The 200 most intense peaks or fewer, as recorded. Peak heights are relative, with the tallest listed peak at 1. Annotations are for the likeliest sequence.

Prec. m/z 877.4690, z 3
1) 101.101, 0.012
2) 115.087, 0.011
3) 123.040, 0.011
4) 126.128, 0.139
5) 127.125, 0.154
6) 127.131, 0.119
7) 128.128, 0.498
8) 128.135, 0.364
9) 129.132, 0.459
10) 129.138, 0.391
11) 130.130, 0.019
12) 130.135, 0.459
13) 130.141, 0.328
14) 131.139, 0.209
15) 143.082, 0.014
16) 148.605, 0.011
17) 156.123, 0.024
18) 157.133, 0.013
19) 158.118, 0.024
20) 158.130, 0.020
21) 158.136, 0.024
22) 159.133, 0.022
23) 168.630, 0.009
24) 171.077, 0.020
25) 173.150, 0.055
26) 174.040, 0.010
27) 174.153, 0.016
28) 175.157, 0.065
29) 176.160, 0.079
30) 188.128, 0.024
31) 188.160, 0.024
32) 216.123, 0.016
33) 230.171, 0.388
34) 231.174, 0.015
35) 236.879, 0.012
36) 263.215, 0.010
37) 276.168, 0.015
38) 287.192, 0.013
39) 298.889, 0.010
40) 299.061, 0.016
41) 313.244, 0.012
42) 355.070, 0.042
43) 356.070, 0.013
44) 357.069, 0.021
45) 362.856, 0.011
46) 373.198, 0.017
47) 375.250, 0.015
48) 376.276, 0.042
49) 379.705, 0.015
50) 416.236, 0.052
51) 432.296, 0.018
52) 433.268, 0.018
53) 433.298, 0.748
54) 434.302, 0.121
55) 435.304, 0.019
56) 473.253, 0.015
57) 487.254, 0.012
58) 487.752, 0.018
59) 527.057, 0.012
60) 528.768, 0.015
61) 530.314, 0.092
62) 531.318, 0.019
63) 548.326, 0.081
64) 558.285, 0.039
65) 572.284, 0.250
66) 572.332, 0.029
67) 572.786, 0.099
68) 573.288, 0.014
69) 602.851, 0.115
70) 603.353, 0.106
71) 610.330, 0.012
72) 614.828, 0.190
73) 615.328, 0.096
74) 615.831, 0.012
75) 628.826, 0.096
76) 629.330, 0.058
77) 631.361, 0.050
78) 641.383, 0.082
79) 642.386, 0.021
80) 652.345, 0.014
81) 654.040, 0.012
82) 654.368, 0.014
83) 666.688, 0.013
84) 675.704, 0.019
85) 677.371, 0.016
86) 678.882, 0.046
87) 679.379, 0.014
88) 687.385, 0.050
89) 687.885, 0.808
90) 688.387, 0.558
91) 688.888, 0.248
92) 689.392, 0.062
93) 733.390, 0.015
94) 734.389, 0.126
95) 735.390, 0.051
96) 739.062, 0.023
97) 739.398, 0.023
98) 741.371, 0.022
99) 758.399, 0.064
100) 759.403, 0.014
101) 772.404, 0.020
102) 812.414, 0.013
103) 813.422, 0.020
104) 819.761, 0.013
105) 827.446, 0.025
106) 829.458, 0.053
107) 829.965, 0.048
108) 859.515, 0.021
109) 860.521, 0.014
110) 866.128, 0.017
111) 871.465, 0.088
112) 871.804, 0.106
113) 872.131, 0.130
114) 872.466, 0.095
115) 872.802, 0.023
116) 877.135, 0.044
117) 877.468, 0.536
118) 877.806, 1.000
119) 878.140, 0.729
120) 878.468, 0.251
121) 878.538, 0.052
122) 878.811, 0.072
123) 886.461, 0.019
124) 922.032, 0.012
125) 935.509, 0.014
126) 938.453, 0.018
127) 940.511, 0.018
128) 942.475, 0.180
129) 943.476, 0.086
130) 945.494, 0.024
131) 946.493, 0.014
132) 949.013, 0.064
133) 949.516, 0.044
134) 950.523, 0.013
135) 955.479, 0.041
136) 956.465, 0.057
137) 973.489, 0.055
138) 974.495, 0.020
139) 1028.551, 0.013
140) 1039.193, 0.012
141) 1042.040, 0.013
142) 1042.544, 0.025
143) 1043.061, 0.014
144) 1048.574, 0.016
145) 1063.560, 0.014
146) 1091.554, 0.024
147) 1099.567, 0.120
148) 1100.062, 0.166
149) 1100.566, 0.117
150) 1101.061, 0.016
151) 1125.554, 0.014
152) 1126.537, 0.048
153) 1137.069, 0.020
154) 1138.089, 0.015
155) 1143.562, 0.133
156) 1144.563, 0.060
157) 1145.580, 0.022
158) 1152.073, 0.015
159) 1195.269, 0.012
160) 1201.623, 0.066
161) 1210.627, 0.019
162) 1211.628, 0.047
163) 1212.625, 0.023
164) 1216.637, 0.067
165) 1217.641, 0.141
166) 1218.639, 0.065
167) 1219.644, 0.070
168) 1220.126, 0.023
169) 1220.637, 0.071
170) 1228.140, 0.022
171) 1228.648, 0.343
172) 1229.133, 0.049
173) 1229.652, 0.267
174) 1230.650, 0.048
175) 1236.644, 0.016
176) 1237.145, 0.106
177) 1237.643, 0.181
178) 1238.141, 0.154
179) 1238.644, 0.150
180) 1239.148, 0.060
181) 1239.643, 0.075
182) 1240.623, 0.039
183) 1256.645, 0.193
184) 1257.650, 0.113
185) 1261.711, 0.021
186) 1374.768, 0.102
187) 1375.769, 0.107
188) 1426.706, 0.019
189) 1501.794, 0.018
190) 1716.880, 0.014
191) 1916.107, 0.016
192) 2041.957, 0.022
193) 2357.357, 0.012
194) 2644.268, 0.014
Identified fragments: 126.128 [tag reporter] | 127.125 [tag reporter] | 127.131 [tag reporter] | 128.128 [tag reporter] | 128.135 [tag reporter] | 129.132 [tag reporter] | 129.138 [tag reporter] | 130.130 [tag reporter] | 130.135 [tag reporter] | 130.141 [tag reporter] | 131.139 [tag reporter] | 143.082 [P(+15.99)G-CO internal] | 171.077 [P(+15.99)G internal] | 230.171 [whole tag] | 231.174 [whole tag 13C] | 287.192 [b1] | 376.276 [y1] | 379.705 [b5++] | 416.236 [b2] | 433.298 [y2] | 434.302 [y2 13C] | 435.304 [y2 13C2] | 487.254 [b8++] | 530.314 [y3-H2O] | 531.318 [y3-H2O 13C] | 548.326 [y3] | 572.284 [b10++] | 572.332 [b3] | 572.786 [b10++ 13C] | 573.288 [b10++ 13C2] | 602.851 [y7++] | 603.353 [y7++ 13C] | 628.826 [b11++] | 629.330 [b11++ 13C] | 631.361 [y8++] | 641.383 [P(+15.99)GP(+15.99)K(+229.16) internal] | 642.386 [P(+15.99)GP(+15.99)K(+229.16) internal 13C] | 677.371 [y4] | 678.882 [y9-H2O++] | 679.379 [y9-H2O++ 13C] | 687.885 [y9++] | 688.387 [y9++ 13C] | 688.888 [y9++ 13C2] | 689.392 [y9++ 13C3] | 734.389 [y5] | 735.390 [y5 13C] | 739.062 [y18+++] | 739.398 [y18+++ 13C] | 741.371 [b5-NH3] | 758.399 [b5] | 759.403 [b5 13C] | 772.404 [P(+15.99)K(+229.16)GED internal] | 812.414 [b6-NH3] | 827.446 [P(+15.99)GP(+15.99)K(+229.16)GE internal] | 829.458 [y12++] | 829.965 [y12++ 13C] | 871.465 [prec-H2O+++] | 871.804 [prec-H2O+++ 13C] | 872.131 [prec-H2O+++ 13C2] | 872.466 [prec-H2O+++ 13C3] | 877.468 [prec+++] | 877.806 [prec+++ 13C] | 878.140 [prec+++ 13C2] | 878.468 [prec+++ 13C3] | 886.461 [b7] | 940.511 [b15-NH3++] | 945.494 [a8] | 946.493 [a8 13C] | 949.013 [b15++] | 949.516 [b15++ 13C] | 955.479 [b8-H2O] | 956.465 [b8-NH3] | 973.489 [b8] | 974.495 [b8 13C] | 1042.040 [b17++] | 1042.544 [b17++ 13C] | 1099.567 [b18++] | 1100.062 [b18++ 13C] | 1100.566 [b18++ 13C2] | 1101.061 [b18++ 13C3] | 1125.554 [b10-H2O] | 1126.537 [b10-NH3] | 1143.562 [b10] | 1144.563 [b10 13C] | 1228.648 [a11] | 1229.652 [a11 13C] | 1230.650 [a11 13C2] | 1256.645 [b11] | 1257.650 [b11 13C] | 1261.711 [y8] | 1374.768 [y9] | 1375.769 [y9 13C] | 1426.706 [b13]
Proposed peptide: (+229.16)-GERGEAGSP(+15.99)GIP(+15.99)GP(+15.99)K(+229.16)GEDGK(+229.16)
Match probability: 75%
Observed mass: 2629.385 Da

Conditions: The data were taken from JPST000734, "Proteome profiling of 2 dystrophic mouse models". Material from Mus musculus was analysed. Digestion: trypsin. Acquisition details: instrument Q Exactive, fragmentation HCD.